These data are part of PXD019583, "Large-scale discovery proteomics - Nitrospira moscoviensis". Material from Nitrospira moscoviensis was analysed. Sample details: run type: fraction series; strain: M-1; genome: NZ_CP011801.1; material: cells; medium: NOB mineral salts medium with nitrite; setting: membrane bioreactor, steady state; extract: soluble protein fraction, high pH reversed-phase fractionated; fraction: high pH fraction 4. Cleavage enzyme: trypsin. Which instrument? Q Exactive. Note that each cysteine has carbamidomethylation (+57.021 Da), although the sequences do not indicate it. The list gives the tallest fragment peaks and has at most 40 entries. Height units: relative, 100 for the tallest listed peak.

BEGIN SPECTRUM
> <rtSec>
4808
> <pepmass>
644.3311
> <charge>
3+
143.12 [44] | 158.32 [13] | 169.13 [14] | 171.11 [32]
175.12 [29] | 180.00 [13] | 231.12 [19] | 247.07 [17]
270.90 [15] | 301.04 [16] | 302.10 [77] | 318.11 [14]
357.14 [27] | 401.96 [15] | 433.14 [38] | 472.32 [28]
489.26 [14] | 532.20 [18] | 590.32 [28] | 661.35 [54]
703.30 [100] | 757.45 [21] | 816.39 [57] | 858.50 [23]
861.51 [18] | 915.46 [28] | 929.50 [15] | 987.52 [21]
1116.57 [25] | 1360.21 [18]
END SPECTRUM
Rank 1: (-17.03)-QHPDLELVAGNIATAEAAK - fairly high, 90%
PTMs: cyclisation to pyroglutamate on the N-terminus; Formula: C84H135N23O29; Explained intensity: 33%; Cleavages seen: 6 of 18; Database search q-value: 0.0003; Species: Nitrospira moscoviensis; Neutral mass: 1929.971 Da
Explained peaks:
489.26,y5+
590.32,y6+
661.35,y7+
703.30,b6+
816.39,b7+
915.46,b8+